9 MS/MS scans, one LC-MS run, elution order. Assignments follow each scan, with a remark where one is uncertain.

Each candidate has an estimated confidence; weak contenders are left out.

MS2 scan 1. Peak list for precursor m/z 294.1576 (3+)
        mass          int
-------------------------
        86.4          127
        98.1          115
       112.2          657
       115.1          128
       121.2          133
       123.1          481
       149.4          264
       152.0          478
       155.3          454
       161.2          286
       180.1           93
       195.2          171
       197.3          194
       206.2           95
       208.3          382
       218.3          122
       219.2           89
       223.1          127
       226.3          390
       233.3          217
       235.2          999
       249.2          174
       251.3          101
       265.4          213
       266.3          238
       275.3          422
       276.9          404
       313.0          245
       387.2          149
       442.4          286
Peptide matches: unassigned
Neutral mass: 879.451 Da

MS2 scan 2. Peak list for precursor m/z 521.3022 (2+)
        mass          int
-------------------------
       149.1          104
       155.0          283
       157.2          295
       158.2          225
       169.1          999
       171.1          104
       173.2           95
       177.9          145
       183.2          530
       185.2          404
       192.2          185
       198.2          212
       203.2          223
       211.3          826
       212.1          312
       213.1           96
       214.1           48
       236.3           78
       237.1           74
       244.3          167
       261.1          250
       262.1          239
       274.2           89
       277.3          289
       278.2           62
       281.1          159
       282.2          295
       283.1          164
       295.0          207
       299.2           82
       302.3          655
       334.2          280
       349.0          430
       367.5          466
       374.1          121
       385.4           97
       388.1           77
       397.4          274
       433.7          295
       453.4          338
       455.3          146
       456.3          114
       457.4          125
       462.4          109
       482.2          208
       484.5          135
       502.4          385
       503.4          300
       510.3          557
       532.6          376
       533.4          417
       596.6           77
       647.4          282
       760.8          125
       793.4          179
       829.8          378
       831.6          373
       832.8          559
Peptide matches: {"LPAIDQASVK": "fairly high"}
Precursor error: +3.1 ppm
Bond coverage: 4 of 9
Taxon: Mus musculus
Neutral mass: 1040.590 Da
Order taken from the database: L1-P2, Q6-K10
Peak assignments: [(183.2, "a2"), (211.3, "b2"), (282.2, "b3"), (510.3, "b5"), (532.6, "y5"), (647.4, "y6"), (831.6, "y8")]

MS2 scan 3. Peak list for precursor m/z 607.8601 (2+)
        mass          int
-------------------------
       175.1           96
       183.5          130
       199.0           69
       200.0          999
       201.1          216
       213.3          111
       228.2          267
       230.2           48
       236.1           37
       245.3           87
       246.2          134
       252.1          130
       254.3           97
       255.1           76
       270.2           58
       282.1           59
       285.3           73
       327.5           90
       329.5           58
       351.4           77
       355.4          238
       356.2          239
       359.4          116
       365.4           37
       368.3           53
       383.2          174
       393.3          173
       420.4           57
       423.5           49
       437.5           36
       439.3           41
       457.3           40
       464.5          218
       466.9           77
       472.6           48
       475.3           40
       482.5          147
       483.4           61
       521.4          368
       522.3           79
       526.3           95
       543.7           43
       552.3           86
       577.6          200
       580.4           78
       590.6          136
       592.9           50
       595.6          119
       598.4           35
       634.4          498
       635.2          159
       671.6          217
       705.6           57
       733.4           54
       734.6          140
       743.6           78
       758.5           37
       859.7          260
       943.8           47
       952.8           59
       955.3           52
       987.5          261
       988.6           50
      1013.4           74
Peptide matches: {"NIQTSGAALVLK": "fairly high"}
Precursor error: +2.1 ppm
Bond coverage: 6 of 11
Taxon: Mus musculus
Neutral mass: 1213.706 Da
Order taken from the database: N1-I2, G6-A8, V10-K12
Peak assignments: [(200.0, "a2"), (228.2, "b2"), (356.2, "b3"), (359.4, "y3"), (439.3, "b4-H2O"), (457.3, "b4"), (472.6, "y4"), (526.3, "b5-H2O"), (671.6, "y7"), (743.6, "b8"), (758.5, "y8"), (859.7, "y9"), (987.5, "y10"), (988.6, "y10 isotope")]

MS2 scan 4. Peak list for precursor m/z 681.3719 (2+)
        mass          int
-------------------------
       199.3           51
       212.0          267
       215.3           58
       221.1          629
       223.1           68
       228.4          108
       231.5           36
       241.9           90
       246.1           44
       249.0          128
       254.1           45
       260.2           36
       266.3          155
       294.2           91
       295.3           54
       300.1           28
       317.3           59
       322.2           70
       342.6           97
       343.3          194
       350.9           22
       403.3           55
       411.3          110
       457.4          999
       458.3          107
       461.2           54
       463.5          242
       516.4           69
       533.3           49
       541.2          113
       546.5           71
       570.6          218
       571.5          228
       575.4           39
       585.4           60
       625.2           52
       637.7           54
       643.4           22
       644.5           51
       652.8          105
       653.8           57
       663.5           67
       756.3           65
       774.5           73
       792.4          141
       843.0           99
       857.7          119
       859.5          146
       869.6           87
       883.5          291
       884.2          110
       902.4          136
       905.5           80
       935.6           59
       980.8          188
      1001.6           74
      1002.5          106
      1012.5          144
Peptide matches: {"TFTEEALLNPVK": "high"}
Precursor error: +4.0 ppm
Bond coverage: 8 of 11
Taxon: Mus musculus
Neutral mass: 1360.729 Da
Order taken from the database: T1-F2, E5-A6, V11-K12
Peak assignments: [(221.1, "a2"), (246.1, "y2"), (249.0, "b2"), (322.2, "a3"), (342.6, "y6^2"), (343.3, "y3"), (457.4, "y4"), (458.3, "y4 isotope"), (461.2, "b4-H2O"), (774.5, "b7-H2O"), (792.4, "b7"), (883.5, "y8"), (905.5, "b8"), (1001.6, "b9-H2O"), (1002.5, "b9-NH3"), (1012.5, "y9")]

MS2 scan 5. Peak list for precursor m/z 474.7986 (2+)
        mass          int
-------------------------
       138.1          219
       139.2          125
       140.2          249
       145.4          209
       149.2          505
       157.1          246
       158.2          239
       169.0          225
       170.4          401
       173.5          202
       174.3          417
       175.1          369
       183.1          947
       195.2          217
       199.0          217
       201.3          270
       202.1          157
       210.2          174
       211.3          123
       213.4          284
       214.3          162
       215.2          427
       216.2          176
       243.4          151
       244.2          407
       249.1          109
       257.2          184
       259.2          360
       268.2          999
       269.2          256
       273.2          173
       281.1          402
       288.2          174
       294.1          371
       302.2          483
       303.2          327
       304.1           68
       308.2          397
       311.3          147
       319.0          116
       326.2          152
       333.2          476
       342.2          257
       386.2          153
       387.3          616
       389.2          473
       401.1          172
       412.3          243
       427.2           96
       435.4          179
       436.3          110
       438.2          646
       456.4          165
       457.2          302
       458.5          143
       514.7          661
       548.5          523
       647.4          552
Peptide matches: {"LSTVIFIR": "high"}
Precursor error: +2.4 ppm
Bond coverage: 5 of 7
Taxon: Mus musculus
Neutral mass: 947.583 Da
Order taken from the database: L1-S2, I7-R8
Peak assignments: [(201.3, "b2"), (288.2, "y2"), (302.2, "b3"), (401.1, "b4"), (435.4, "y3"), (548.5, "y4"), (647.4, "y5")]

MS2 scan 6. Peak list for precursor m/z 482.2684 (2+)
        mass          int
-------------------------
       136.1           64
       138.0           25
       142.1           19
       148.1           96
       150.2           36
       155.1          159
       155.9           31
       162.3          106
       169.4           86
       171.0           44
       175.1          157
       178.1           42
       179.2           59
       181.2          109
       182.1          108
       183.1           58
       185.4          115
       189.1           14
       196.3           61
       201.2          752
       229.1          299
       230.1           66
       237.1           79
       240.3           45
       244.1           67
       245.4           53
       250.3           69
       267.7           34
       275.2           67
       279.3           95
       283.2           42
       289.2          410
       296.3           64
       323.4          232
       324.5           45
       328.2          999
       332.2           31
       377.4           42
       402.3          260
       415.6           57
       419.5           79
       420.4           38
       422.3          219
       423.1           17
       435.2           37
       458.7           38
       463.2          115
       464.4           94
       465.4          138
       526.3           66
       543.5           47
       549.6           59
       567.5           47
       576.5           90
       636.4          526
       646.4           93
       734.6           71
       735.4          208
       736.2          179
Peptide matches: {"DLVSFINR": "fairly high"}
Precursor error: +3.9 ppm
Bond coverage: 6 of 7
Taxon: Mus musculus
Neutral mass: 962.522 Da
Order taken from the database: D1-L2
Peak assignments: [(175.1, "y1"), (201.2, "a2"), (229.1, "b2"), (275.2, "y4^2"), (289.2, "y2"), (328.2, "b3"), (402.3, "y3"), (636.4, "y5"), (735.4, "y6")]

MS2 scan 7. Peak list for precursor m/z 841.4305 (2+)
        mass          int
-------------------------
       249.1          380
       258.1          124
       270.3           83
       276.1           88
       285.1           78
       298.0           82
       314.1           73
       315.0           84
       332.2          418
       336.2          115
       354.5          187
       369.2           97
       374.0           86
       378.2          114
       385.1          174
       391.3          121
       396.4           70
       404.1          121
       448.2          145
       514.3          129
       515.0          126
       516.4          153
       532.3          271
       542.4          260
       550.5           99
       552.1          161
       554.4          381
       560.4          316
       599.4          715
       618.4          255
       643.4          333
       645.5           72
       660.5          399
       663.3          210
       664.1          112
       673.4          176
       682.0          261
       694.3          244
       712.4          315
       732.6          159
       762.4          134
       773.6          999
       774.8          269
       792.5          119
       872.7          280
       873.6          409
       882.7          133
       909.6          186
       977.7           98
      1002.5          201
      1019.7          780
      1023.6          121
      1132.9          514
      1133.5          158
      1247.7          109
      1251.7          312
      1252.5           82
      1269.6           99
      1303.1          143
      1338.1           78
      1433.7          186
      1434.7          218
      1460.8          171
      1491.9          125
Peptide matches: {"TM(ox)EGDIFVLTQVQGK": "high"}
Precursor error: +4.3 ppm
Bond coverage: 10 of 14
Taxon: Mus musculus
Neutral mass: 1680.846 Da
Order taken from the database: T1-M2, T10-Q11, Q13-K15
Peak assignments: [(249.1, "b2"), (314.1, "y3-H2O"), (332.2, "y3"), (378.2, "b3"), (532.3, "b5-H2O"), (542.4, "y5-NH3"), (550.5, "b5"), (643.4, "y6-NH3"), (645.5, "b6-H2O"), (660.5, "y6"), (663.3, "b6"), (664.1, "b6 isotope"), (773.6, "y7"), (792.5, "b7-H2O"), (872.7, "y8"), (909.6, "b8"), (1019.7, "y9"), (1132.9, "y10"), (1247.7, "y11"), (1251.7, "b11"), (1433.7, "y13"), (1460.8, "b13-H2O")]

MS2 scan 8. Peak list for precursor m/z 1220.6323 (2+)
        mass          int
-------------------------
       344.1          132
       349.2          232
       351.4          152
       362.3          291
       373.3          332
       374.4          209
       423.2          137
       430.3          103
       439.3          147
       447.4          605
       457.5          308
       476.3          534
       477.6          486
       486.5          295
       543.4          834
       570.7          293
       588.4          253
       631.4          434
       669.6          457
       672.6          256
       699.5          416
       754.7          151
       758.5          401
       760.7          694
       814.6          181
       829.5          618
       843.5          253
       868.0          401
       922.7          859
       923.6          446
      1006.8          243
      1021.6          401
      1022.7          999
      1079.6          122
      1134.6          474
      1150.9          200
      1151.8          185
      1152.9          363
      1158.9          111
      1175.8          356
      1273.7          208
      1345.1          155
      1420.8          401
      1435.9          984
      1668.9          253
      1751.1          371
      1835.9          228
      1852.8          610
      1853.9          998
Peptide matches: {"IITM(ox)LPSSM(ox)NAVEVYSGANGILK": "fairly high"}
Precursor error: +4.6 ppm
Bond coverage: 9 of 22
Taxon: Mus musculus
Neutral mass: 2439.250 Da
Order taken from the database: I1-L5, P6-S7, S8-M9, N10-V12, Y15-S16, G17-N19, I21-K23
Peak assignments: [(373.3, "y3"), (430.3, "y4"), (447.4, "a4"), (588.4, "b5"), (672.6, "y7"), (922.7, "y9"), (923.6, "y9 isotope"), (1006.8, "b9"), (1021.6, "y10"), (1150.9, "y11"), (1273.7, "b12-NH3"), (1668.9, "y16"), (1835.9, "y18-NH3"), (1852.8, "y18")]

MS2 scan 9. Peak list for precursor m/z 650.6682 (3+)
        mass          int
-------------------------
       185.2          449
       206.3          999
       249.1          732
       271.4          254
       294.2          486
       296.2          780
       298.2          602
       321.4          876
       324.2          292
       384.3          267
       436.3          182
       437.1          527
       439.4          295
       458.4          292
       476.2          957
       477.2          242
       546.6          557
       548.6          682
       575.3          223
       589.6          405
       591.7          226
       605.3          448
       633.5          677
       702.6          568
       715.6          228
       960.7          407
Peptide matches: unassigned
Neutral mass: 1948.983 Da

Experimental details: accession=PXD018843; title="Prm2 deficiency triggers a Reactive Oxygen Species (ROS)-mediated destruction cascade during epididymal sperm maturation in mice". Organism: Mus musculus. Cleaved with trypsin. Instrument = LTQ Orbitrap Elite; fragmentation = CID. Low-resolution MS/MS; allow 0.5 m/z on fragment masses.